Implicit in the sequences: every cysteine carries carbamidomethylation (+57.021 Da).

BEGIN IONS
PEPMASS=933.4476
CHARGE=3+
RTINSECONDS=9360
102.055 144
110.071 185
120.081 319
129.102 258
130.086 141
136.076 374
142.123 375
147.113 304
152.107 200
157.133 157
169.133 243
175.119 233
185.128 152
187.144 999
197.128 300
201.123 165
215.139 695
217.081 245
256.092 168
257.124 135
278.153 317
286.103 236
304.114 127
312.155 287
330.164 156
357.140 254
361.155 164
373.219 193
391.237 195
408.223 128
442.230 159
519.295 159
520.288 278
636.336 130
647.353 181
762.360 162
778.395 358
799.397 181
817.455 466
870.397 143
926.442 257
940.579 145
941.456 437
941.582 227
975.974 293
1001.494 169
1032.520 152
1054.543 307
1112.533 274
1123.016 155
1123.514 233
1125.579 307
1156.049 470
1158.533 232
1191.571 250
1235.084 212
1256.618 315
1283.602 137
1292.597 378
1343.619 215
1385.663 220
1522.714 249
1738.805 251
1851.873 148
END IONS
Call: LTSSPSCIVLSEHDM[Oxidation]ALYMQQLMK
Reliability: low, 50%
Alternatives: LTSSPSCIVLSEH[Oxidation]DMALYMQQLMK - very low, 25%; LTSSP[Oxidation]SCIVLSEHDMALYMQQLMK - very low, 20%
Positional isomers that this scan does not fully resolve.
Annotated peaks, assuming the first: 187.144 = a_2+ | 215.139 = b_2+ | 941.456 = y_7+ | 1292.597 = y_22++ | 136.076 = imm(Y) | 778.395 = y_6+ | 278.153 = y_2+ | 1256.618 = b_12-H2O+ | 1054.543 = y_8+ | 1125.579 = y_9+ | 147.113 = y_1+ | 197.128 = b_2-H2O+ | 312.155 = LSE-H2O internal | 129.102 = y_1-H2O+ | 391.237 = y_3+ | 110.071 = imm(H) | 647.353 = y_5+ | 361.155 = SCI internal | 519.295 = y_4+ | 330.164 = LSE internal | 102.055 = imm(E) | 130.086 = y_1-NH3+ | 1283.602 = y_22-H2O++

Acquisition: Protease: trypsin.